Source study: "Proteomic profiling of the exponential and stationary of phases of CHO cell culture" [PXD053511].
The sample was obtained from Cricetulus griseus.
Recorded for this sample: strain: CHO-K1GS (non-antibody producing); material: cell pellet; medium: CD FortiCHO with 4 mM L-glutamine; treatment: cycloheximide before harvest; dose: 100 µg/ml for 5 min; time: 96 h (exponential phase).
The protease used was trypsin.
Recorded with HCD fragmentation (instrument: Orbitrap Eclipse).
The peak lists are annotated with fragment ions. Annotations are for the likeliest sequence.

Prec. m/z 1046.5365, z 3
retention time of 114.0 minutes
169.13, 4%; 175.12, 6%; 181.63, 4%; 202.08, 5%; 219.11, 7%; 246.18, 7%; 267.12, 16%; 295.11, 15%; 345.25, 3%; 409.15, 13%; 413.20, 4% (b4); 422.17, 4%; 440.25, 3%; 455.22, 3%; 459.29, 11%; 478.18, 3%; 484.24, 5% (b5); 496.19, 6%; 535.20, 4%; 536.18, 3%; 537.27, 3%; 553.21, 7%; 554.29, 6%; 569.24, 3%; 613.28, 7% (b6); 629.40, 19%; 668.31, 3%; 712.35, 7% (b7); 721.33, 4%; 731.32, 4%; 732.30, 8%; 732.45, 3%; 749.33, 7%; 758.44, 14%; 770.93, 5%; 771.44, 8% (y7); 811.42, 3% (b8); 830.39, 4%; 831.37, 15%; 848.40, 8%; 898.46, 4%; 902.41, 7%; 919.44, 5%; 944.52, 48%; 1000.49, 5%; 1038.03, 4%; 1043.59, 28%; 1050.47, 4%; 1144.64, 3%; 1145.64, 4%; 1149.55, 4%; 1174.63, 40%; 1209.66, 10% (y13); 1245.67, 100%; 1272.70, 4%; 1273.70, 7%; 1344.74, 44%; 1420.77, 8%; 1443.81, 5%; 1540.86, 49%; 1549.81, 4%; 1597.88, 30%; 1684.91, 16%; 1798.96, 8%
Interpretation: (+42.01)-AVAEAEVVSALTADSAGTAATPGAAAAPQAQLSK
Certainty: 0.60
Could also be: none found
Measured neutral mass: 3136.588 Da
Probably mixed in: YMNSGPVVAMVWEGLNVVK, charge 2, m/z 1047.04; its peaks: y2 246.18; b2 295.11; y3 345.25; b3 409.15; y4 459.29; b4 496.19; b5 553.21; y6 629.40; b7 749.33; y7 758.44; b8 848.40; b9 919.44; y8 944.52; y9 1043.59; b10 1050.47; b11 1149.55; y10 1174.63; y11 1245.67; y12 1344.74; y13 1443.81; y14 1540.86; y15 1597.88; y16 1684.91; y17 1798.96